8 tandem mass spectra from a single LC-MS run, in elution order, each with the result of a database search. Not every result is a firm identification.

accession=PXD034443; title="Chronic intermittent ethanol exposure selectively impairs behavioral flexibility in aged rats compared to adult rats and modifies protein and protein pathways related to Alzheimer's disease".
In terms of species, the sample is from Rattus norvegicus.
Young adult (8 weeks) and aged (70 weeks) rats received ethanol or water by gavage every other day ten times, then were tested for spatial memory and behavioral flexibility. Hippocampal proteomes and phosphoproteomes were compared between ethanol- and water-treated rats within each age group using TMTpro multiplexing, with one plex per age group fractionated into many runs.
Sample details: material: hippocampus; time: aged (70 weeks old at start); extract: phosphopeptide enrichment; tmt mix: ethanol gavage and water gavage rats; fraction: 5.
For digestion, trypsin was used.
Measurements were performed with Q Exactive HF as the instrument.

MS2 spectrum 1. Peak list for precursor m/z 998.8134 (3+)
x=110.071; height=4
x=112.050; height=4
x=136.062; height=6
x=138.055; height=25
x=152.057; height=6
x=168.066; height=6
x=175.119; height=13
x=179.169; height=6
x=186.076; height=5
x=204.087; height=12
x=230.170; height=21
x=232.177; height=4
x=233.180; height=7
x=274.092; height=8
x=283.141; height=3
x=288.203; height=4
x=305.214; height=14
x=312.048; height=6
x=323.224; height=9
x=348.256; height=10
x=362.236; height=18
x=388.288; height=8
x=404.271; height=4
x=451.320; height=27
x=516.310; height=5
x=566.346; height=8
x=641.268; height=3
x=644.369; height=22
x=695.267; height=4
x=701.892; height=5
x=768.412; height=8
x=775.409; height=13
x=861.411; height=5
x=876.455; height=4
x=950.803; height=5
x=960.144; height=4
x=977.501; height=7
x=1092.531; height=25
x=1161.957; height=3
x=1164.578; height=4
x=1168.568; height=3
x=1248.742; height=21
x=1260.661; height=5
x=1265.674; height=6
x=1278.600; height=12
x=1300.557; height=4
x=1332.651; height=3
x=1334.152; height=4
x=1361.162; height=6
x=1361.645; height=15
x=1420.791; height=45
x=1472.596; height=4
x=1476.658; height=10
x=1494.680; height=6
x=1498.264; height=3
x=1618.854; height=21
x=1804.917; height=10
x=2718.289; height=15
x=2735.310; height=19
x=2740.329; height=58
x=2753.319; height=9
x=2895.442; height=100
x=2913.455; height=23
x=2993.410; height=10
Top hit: (tmtpro)-GPGQMTTN(deam)ADT(ph)DGDSYK(tmtpro)DK(tmtpro) (confidence 0.90)
Modified residues: a TMTpro tag on the N-terminus, deamidation on N8, phosphorylation on T11, a TMTpro tag on K17 and a TMTpro tag on K19 | Formula: C104[13C]21H200N25[15N]6O48PS | Explained intensity: 36% | Bonds covered: 13 of 18
Assigned peaks: 451.32 y1; 566.35 y2; 1248.74 y5; 1420.79 y7; 768.41 y8(2+); 362.24 b1; 516.31 b3; 644.37 b4; 775.41 b5; 876.46 b6; 977.50 b7; 1092.53 b8; 1278.60 b10; 701.89 y7-18(2+); 1618.85 y9-98; 1804.92 y11-98; 1476.66 b12-98; 283.14 int. PGQ; 305.21 whole tag

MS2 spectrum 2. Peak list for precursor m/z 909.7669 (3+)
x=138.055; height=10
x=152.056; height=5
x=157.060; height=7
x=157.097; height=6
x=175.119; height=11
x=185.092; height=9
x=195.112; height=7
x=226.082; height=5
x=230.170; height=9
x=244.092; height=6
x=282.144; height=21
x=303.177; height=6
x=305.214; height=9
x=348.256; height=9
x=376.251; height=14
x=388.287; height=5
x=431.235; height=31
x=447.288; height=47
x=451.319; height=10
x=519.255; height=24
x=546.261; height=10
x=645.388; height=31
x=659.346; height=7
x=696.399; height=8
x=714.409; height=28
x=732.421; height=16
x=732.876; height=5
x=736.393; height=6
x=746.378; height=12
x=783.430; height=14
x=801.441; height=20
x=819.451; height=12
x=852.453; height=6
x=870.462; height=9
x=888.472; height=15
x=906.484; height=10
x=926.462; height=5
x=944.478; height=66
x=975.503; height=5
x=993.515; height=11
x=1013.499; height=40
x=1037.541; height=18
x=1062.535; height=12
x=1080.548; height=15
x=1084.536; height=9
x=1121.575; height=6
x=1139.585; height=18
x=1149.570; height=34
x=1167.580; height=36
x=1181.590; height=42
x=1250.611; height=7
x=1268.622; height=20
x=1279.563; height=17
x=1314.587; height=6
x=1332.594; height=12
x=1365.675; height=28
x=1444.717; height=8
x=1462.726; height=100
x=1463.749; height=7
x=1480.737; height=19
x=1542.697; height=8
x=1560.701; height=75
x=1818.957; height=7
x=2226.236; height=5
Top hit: (tmtpro)-AAPTSSSSSSPPSPAS(ph)PTSLN(deam)QGAR (confidence 0.90)
Modified residues: a TMTpro tag on the N-terminus, phosphorylation on S16 and deamidation on N21 | Formula: C103[13C]7H181N30[15N]2O46P | Explained intensity: 80% | Bonds covered: 17 of 24
Assigned peaks: 175.12 y1; 303.18 y3; 431.24 y4; 546.26 y5; 659.35 y6; 746.38 y7; 944.48 y9; 1279.56 y12; 1560.70 y15; 376.25 b1; 447.29 b2; 645.39 b4; 732.42 b5; 819.45 b6; 906.48 b7; 993.52 b8; 1080.55 b9; 1167.58 b10; 926.46 y9-18; 1013.50 y10-98; 1084.54 y11-98; 1181.59 y12-98; 1268.62 y13-98; 1365.68 y14-98; 1462.73 y15-98; 1542.70 y15-18; 714.41 b5-18; 801.44 b6-18; 888.47 b7-18; 975.50 b8-18; 1062.54 b9-18; 1149.57 b10-18; 348.26 a1; 1139.59 a10; 157.10 int. SP-28; 185.09 int. SP; 195.11 int. PP; 244.09 int. N(deam)Q; 282.14 int. SPP; 305.21 whole tag

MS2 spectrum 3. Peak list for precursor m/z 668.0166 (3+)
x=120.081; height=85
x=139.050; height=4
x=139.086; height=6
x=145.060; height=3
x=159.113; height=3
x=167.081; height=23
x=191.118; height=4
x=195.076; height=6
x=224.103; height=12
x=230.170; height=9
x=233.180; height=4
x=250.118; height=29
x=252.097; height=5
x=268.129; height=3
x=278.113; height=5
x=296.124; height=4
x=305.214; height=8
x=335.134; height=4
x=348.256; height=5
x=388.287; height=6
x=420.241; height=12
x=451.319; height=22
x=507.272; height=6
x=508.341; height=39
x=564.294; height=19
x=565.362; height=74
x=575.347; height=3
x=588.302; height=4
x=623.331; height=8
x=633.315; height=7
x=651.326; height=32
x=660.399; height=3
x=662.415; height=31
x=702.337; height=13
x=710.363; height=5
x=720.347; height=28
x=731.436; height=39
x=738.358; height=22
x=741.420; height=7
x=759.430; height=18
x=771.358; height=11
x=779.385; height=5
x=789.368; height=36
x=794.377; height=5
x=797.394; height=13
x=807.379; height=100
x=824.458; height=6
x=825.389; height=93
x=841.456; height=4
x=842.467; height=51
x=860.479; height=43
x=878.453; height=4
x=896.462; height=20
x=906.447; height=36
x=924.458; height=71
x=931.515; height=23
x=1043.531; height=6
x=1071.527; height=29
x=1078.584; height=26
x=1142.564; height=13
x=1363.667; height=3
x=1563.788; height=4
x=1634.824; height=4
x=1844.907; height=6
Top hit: (tmtpro)-DSGSSSVFAES(-h2o)PGGK(tmtpro) (confidence 0.90)
Modified residues: a TMTpro tag on the N-terminus, dehydration on S11 and a TMTpro tag on K15 | Formula: C74[13C]14H138N18[15N]4O30 | Explained intensity: 82% | Bonds covered: 14 of 14
Assigned peaks: 451.32 y1; 508.34 y2; 565.36 y3; 662.42 y4; 731.44 y5; 860.48 y6; 931.52 y7; 1078.58 y8; 420.24 b1; 507.27 b2; 564.29 b3; 651.33 b4; 738.36 b5; 825.39 b6; 924.46 b7; 1071.53 b8; 1142.56 b9; 842.47 y6-18; 633.32 b4-18; 720.35 b5-18; 807.38 b6-18; 906.45 b7-18; 623.33 a4; 710.36 a5; 797.39 a6; 896.46 a7; 1043.53 a8; 139.09 int. S(-h2o)P-28; 145.06 int. SG; 167.08 int. S(-h2o)P; 224.10 int. S(-h2o)PG; 278.11 int. ES(-h2o)P-18; 296.12 int. ES(-h2o)P; 120.08 immonium F; 305.21 whole tag

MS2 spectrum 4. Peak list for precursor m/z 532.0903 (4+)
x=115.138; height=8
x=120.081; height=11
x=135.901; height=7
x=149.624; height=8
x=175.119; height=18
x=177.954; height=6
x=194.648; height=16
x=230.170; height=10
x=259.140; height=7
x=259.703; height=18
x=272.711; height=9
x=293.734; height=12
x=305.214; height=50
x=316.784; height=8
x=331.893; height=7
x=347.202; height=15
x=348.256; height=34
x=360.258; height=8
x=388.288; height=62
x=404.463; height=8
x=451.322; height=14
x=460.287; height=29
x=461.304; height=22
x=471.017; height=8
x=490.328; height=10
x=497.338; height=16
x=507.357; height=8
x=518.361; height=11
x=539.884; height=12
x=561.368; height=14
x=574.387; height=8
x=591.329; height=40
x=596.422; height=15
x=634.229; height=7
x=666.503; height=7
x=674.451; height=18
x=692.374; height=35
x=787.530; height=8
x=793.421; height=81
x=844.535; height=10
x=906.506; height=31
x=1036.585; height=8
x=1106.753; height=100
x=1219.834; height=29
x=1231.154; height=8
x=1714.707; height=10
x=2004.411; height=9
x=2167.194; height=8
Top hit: K(tmtpro)LK(tmtpro)GAILTTMLATR (confidence 0.90) or (tmtpro)-KLK(tmtpro)GAILTTMLATR (confidence 0.05)
Modified residues: a TMTpro tag on K1 and a TMTpro tag on K3 | Formula: C83[13C]14H175N21[15N]4O24S | Explained intensity: 54% | Bonds covered: 9 of 13
Assigned peaks, assuming the first: 175.12 y1; 347.20 y3; 460.29 y4; 591.33 y5; 692.37 y6; 793.42 y7; 906.51 y8; 518.36 b4(2+); 1106.75 b5; 1219.83 b6; 259.14 y2-17; 490.33 int. K(tmtpro)G; 561.37 int. K(tmtpro)GA; 674.45 int. LK(tmtpro)GA; 305.21 whole tag

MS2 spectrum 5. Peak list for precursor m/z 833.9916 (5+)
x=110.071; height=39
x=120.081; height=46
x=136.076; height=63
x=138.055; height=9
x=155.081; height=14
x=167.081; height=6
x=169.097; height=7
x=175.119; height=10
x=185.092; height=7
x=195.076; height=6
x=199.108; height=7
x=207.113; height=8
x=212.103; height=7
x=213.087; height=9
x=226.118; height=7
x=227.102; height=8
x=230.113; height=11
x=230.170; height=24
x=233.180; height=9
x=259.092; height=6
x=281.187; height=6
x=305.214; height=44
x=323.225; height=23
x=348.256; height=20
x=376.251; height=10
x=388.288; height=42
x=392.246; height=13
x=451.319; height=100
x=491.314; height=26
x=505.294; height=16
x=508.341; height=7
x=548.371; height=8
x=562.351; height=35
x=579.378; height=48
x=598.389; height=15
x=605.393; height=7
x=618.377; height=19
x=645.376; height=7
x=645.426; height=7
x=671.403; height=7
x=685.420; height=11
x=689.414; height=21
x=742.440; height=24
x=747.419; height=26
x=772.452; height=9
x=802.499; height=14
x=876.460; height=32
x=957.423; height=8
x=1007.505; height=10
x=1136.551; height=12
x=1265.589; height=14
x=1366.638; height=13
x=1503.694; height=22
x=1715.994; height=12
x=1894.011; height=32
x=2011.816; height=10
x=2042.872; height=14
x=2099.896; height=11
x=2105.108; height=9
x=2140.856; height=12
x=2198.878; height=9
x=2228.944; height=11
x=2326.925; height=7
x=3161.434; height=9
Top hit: (tmtpro)-AELEEMEETHPS(ph)DEEGEETK(tmtpro)AESFYQK(tmtpro) at M+1 (confidence 0.98)
Modified residues: a TMTpro tag on the N-terminus, phosphorylation on S12, a TMTpro tag on K20 and a TMTpro tag on K27 | Formula: C157[13C]21H274N35[15N]6O68PS | Explained intensity: 61% | Bonds covered: 16 of 26
Assigned peaks: 451.32 y1; 579.38 y2; 742.44 y3; 376.25 b1; 505.29 b2; 618.38 b3; 747.42 b4; 876.46 b5; 1007.51 b6; 1136.55 b7; 1265.59 b8; 1366.64 b9; 1503.69 b10; 2011.82 b14; 2140.86 b15; 2326.93 b17; 562.35 y2-17; 957.42 b14-98(2+); 2042.87 b15-98; 2099.90 b16-98; 2228.94 b17-98; 348.26 a1; 259.09 int. EE; 605.39 int. TK(tmtpro)A; 110.07 immonium H; 120.08 immonium F; 136.08 immonium Y; 305.21 whole tag

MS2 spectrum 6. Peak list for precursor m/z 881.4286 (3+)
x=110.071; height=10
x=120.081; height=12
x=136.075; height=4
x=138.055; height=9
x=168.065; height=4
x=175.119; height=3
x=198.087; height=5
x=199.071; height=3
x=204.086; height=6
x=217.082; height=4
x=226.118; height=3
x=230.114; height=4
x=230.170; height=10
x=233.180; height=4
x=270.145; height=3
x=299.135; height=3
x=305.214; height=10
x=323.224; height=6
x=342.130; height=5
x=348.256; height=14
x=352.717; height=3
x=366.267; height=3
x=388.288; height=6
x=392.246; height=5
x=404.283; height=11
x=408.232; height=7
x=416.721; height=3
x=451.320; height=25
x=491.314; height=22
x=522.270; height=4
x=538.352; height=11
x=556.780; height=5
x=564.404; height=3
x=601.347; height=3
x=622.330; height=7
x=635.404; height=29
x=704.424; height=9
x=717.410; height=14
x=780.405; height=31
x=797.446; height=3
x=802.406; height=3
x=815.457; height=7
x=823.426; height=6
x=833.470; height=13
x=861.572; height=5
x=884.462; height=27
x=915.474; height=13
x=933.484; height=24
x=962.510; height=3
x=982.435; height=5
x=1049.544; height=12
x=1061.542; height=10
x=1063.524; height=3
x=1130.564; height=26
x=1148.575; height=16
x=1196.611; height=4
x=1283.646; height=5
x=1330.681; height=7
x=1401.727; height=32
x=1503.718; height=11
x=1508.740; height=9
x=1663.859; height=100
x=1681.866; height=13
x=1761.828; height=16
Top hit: (tmtpro)-VSPEDTQSLSFSEES(ph)PSK(tmtpro) (confidence 0.99)
Modified residues: a TMTpro tag on the N-terminus, phosphorylation on S15 and a TMTpro tag on K18 | Formula: C98[13C]14H179N22[15N]4O44P | Explained intensity: 41% | Bonds covered: 10 of 17 | Termini: one end was not made by the enzyme
Assigned peaks: 451.32 y1; 538.35 y2; 635.40 y3; 802.41 y4; 404.28 b1; 491.31 b2; 717.41 b4; 933.48 b6; 1061.54 b7; 1148.58 b8; 704.42 y4-98; 352.72 y4-98(2+); 833.47 y5-98; 962.51 y6-98; 1049.54 y7-98; 1196.61 y8-98; 1283.65 y9-98; 915.47 b6-18; 1130.56 b8-18; 1330.68 b10-18; 342.13 int. PED; 120.08 immonium F; 305.21 whole tag

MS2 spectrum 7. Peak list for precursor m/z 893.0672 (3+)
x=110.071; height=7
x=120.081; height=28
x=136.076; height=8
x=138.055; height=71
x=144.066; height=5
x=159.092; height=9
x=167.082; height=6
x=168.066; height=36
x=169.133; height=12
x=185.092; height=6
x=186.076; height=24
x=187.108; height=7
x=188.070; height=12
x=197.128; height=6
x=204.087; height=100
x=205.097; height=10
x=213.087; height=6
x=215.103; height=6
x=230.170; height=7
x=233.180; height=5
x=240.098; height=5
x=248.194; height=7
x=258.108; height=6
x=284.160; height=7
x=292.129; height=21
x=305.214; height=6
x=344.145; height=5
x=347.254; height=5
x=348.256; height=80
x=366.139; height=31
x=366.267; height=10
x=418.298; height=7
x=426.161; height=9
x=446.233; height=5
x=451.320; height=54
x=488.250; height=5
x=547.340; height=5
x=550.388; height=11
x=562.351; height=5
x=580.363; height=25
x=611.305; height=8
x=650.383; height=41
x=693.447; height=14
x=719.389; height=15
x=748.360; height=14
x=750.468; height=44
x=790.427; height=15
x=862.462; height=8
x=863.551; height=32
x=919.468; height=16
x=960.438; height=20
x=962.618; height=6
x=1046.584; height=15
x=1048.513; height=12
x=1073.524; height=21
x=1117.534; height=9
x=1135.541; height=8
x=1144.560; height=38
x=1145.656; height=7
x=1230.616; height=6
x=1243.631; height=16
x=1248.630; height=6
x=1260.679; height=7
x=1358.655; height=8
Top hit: (tmtpro)-LEGDAEESLGSPSDPSFS(ph)PVSW (confidence 0.45) or (tmtpro)-LEGDAEESLGS(ph)PSDPSFSPVSW (confidence 0.35) or (tmtpro)-LEGDAEESLGSPSDPS(ph)FSPVSW (confidence 0.10) or (tmtpro)-LEGDAEESLGSPS(ph)DPSFSPVSW (confidence 0.05)
Assigned peaks, assuming the first: 205.10 y1; 292.13 y2; 488.25 y4; 418.30 b1; 547.34 b2; 719.39 b4; 790.43 b5; 919.47 b6; 1048.51 b7; 1135.54 b8; 1248.63 b9; 1117.53 b8-18; 1230.62 b9-18; 120.08 immonium F; 159.09 immonium W; 305.21 whole tag

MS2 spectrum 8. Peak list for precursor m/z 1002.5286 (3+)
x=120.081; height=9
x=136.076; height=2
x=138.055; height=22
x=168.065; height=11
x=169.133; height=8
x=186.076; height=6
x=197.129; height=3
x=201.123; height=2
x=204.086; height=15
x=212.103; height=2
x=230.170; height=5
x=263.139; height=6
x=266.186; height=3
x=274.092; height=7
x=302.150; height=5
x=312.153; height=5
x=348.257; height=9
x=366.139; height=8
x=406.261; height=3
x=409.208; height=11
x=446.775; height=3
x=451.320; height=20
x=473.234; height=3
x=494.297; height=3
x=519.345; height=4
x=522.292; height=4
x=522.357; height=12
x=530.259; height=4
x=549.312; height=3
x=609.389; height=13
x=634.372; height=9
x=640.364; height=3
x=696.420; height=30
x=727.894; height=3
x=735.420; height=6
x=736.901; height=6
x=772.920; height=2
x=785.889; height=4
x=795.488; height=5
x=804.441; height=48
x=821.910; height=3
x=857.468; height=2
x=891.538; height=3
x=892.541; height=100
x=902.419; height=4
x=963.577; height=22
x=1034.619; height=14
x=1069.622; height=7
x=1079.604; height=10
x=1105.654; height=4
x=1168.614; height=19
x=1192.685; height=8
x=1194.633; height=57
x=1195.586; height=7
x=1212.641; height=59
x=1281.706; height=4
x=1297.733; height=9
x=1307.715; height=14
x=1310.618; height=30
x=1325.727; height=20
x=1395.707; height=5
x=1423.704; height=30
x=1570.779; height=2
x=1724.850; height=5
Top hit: (tmtpro)-TIDTS(ph)PPVDIFATASAAAPVSSAK(tmtpro) (confidence 0.99)
Modified residues: a TMTpro tag on the N-terminus, phosphorylation on S5 and a TMTpro tag on K24 | Formula: C118[13C]14H216N27[15N]4O45P | Explained intensity: 66% | Bonds covered: 19 of 23
Assigned peaks: 451.32 y1; 522.36 y2; 609.39 y3; 696.42 y4; 795.49 y5; 892.54 y6; 446.78 y6(2+); 963.58 y7; 1034.62 y8; 1105.65 y9; 1192.69 y10; 406.26 b1; 519.35 b2; 634.37 b3; 735.42 b4; 902.42 b5; 1195.59 b8; 1310.62 b9; 1423.70 b10; 1570.78 b11; 804.44 b5-98; 1212.64 b9-98; 1325.73 b10-98; 1724.85 b13-18; 1395.71 a10; 169.13 int. PV-28; 197.13 int. PV; 312.15 int. PVD; 409.21 int. PPVD; 522.29 int. PPVDI; 120.08 immonium F